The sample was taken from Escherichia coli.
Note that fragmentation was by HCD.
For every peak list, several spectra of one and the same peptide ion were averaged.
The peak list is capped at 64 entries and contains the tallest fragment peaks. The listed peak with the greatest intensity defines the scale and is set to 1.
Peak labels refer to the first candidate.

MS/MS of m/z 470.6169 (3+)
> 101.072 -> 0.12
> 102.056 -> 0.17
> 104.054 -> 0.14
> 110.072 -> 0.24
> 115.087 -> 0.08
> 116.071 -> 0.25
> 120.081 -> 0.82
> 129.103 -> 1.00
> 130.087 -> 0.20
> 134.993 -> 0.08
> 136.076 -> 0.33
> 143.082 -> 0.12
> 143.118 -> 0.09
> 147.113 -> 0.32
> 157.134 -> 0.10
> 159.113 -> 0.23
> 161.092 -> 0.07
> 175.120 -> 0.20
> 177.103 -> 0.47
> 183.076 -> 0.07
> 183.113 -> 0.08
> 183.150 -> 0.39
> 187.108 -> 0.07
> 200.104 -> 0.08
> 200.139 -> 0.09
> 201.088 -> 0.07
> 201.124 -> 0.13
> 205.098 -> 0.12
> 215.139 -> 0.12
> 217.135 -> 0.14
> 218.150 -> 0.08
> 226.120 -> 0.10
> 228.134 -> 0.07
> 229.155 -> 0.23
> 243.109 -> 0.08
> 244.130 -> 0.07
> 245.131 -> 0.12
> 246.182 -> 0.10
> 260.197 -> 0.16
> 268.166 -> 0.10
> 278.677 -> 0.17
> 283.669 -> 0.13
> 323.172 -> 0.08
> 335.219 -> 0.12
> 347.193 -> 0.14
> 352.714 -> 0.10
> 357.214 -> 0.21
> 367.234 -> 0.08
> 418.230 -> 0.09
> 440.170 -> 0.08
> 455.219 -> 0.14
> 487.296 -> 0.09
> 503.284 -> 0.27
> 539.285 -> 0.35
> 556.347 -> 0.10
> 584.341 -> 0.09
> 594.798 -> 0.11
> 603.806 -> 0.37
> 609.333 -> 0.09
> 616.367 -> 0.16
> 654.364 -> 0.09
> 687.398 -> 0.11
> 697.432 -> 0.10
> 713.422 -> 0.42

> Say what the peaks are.
129.103 is y1-H2O, 713.422 is y7, 147.113 is y1, 503.284 is y5, 357.214 is y7(2+), 130.087 is y1-NH3, 102.056 is immonium E, 616.367 is y6, 347.193 is y3, 283.669 is b6-H2O(2+), 697.432 is b7, 556.347 is a6, 143.118 is a2, 584.341 is b6

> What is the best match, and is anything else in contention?
IGSKTPIPLGVAEK - 0.98

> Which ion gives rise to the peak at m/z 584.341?
The signal at m/z 584.341 corresponds to b6, namely the first 6 residues (IGSKTP), charge 1+.